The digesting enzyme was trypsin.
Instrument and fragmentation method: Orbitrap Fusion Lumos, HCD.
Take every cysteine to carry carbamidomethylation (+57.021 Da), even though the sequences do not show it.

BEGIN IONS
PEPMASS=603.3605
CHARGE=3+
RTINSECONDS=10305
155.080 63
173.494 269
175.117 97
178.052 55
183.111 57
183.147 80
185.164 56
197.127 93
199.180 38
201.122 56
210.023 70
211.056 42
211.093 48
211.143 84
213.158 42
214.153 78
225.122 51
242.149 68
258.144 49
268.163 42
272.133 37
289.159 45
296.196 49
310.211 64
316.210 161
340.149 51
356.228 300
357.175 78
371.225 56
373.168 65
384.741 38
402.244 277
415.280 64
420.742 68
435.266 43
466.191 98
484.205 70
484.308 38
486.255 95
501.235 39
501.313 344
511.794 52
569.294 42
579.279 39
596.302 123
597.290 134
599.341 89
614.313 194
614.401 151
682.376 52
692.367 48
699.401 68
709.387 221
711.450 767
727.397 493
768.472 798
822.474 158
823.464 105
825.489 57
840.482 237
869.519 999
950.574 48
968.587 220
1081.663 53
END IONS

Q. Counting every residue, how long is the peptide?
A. A total of 17 residues.

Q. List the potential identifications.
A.
- QLDSGLLLVTGPLVINR (confidence 99%)

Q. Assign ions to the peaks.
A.
- int GP, 155.08
- y1, 175.12
- int VT-H2O, 183.11
- int PL-CO, 183.15
- int LV-CO, 185.16
- int VT, 201.12
- int PL, 211.14
- int LV, 213.16
- a2, 214.15
- b2-NH3, 225.12
- b2, 242.15
- int SGL, 258.14
- int GPL, 268.16
- y2-NH3, 272.13
- y2, 289.16
- int PLV, 310.21
- b3-NH3, 340.15
- y6²⁺, 356.23
- b3, 357.18
- int SGLL, 371.23
- int LDSG, 373.17
- y7²⁺, 384.74
- y3, 402.24
- y8²⁺, 435.27
- b5-NH3, 484.21
- b5, 501.24
- y4, 501.31
- b6-H2O, 596.30
- b6-NH3, 597.29
- b6, 614.31
- y5, 614.40
- a7, 699.40
- b7-H2O, 709.39
- y6, 711.45
- b7, 727.40
- y7, 768.47
- b8-H2O, 822.47
- b8-NH3, 823.46
- b8, 840.48
- y8, 869.52
- y9-H2O, 950.57
- y9, 968.59
- y10, 1081.66

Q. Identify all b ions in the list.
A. b2, b3, b5, b6, b7 and b8.